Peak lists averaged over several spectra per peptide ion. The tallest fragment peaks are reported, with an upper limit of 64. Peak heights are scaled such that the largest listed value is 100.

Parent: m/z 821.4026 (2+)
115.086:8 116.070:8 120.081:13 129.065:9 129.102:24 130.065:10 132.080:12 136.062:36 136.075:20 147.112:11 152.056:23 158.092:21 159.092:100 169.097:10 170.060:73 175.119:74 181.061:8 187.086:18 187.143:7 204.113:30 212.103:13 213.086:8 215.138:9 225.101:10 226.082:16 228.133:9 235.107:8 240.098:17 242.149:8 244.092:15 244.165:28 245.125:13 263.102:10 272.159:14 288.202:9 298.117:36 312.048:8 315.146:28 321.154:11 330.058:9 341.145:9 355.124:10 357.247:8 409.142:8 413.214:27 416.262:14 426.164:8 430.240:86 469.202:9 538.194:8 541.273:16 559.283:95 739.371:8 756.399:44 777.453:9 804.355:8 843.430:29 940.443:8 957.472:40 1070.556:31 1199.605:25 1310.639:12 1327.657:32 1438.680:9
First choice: WQQELNSPNEQIR
How sure: near certain
Could also be: none
Mods: none | Elemental formula: C70H108N22O24 | Theoretical neutral mass: 1640.7907 Da | Bonds covered: 9 of 12 | Protein match: Melibiose operon regulatory protein (melR, P0ACH8) | Order not shown by the fragments: W1-Q2, P8-E10
What each peak is: 159.092 = Imm-W; 175.119 = y1; 756.399 = y6; 957.472 = y8; 298.117 = b2-NH3; 1327.657 = y11; 1070.556 = y9; 843.430 = y7; 315.146 = b2; 413.214 = y7-H2O²⁺; 1199.605 = y10; 158.092 = y1-NH3; 226.082 = NE-H2O internal; 244.092 = NE internal; 416.262 = y3; 212.103 = PN internal; 1310.639 = y11-NH3; 1438.680 = y12-NH3; 341.145 = PNE internal; 288.202 = y2; 469.202 = PNEQ internal; 228.133 = LN internal; 739.371 = y6-NH3; 242.149 = QI internal; 940.443 = y8-NH3

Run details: In terms of species, the sample is from Escherichia coli. Fragmentation type: HCD.